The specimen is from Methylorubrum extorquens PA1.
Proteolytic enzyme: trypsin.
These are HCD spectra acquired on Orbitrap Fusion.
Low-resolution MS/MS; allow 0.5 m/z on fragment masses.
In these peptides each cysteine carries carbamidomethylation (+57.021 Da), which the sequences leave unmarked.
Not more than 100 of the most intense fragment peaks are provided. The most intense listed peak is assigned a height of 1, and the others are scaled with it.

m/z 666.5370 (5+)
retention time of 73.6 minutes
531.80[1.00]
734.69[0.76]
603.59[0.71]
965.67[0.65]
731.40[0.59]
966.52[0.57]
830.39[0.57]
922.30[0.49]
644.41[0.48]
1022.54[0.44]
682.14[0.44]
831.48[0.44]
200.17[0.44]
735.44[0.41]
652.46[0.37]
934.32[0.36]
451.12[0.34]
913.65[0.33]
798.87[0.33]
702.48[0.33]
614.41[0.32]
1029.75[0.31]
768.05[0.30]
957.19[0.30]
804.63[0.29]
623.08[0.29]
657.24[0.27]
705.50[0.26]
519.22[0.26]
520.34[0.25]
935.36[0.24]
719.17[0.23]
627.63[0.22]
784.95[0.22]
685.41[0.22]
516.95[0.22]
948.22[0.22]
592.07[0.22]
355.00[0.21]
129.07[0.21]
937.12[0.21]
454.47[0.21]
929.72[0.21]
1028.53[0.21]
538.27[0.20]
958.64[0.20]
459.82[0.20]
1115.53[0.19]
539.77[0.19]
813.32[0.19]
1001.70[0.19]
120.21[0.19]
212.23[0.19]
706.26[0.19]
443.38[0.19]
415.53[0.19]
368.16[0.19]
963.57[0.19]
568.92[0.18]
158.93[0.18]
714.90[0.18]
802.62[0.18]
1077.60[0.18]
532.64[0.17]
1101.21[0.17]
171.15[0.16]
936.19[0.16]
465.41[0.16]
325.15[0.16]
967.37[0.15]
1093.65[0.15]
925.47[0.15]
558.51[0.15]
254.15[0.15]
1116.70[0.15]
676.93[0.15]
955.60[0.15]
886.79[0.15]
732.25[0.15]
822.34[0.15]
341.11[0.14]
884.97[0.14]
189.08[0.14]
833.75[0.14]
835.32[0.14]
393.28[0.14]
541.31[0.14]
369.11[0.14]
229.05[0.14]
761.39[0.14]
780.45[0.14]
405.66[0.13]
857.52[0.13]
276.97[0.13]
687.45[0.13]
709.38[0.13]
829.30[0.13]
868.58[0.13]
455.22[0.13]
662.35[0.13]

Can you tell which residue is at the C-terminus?
Lysine, K.

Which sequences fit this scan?
1) KVASSEEVAQVGTISANGDKEIGEMIAHAMQK (99%)

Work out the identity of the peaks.
614.41 y5 | 685.41 y6 | 929.72 y8 | 1115.53 y10 | 886.79 y16^2 | 922.30 y17^2 | 965.67 y18^2 | 682.14 y19^3 | 1101.21 y21^2 | 734.69 y21^3 | 731.40 b7 | 830.39 b8 | 1029.75 b10 | 780.45 y7-18 | 200.17 a2 | 732.25 b7 iso1 | 1116.70 y10 iso1

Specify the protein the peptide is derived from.
Chaperonin GroEL (groEL, A0A1S1NYT7), residues 137 to 168 (shared; other genes: 2).

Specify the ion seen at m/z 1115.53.
Ion y10 is the peak at m/z 1115.53: the last 10 residues (GEMIAHAMQK), charge 1+.